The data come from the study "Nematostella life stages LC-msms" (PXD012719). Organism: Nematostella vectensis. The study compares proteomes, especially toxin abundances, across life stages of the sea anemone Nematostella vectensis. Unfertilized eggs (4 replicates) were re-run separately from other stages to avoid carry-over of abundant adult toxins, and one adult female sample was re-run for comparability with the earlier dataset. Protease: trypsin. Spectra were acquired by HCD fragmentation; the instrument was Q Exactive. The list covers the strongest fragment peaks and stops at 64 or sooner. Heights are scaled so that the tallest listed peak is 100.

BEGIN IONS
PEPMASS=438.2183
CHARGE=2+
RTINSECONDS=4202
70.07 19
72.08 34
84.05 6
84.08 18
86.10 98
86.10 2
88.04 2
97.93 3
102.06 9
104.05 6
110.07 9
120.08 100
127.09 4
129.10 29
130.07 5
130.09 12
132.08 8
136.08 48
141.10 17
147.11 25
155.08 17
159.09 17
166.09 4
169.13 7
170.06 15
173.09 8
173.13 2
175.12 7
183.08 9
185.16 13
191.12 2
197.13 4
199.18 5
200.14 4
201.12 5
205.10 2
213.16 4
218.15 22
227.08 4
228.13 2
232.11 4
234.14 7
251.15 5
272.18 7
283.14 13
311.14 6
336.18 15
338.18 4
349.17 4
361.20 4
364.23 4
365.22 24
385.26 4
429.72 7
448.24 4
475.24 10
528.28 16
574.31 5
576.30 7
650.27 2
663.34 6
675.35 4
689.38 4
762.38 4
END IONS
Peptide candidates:
- EAFYFAK | 0.99
Chemical formula: C44H58N8O11
Precursor error: -0.5 ppm
Cleavages seen: 5 of 6
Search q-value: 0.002
From protein: cystathionine beta-synthase (NEMVEDRAFT_v1g165248, A7S1D2)
Residues: 319-325
Neutral mass: 874.422 Da
Order not fixed by the main ion series: E1-A2
Annotation: 84.05 imm E-18; 84.08 imm K-17; 102.06 a1; 120.08 imm F; 129.10 y1-18; 130.09 y1-17; 136.08 imm Y; 147.11 y1; 173.09 a2; 183.08 b2-18; 200.14 y2-18; 201.12 y2-17; 218.15 y2; 338.18 y5^2+; 365.22 y3; 528.28 y4; 675.35 y5